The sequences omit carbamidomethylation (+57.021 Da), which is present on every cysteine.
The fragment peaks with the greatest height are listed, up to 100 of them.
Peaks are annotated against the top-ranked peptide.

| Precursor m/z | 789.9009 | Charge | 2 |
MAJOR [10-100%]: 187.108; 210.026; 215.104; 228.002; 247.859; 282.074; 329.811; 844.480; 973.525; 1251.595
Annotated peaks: 844.480 (y7) | 973.525 (y8 +E) | 1251.595 (y10 +DY) | 215.104 (b2 +DV) | 187.108 (a2)
Ranking:
- DVLDYEPTKEEIK: 90%
Mods: none
Molecular formula: C70H111N15O26
Share of listed intensity explained: 59%
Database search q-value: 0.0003
Precursor neutral mass: 1577.787 Da
Residues the ladder does not order: D1-V2, D4-Y5, P7-K13

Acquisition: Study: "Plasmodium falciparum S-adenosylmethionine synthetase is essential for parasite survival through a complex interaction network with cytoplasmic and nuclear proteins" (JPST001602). The sample: organism: Plasmodium falciparum; strain: NF54; extract: streptavidin pull-down of biotinylated proteins; method: nanoLC-MS/MS Orbitrap Exploris 480 DDA positive mode. The sample was digested using trypsin. Fragmentation by HCD.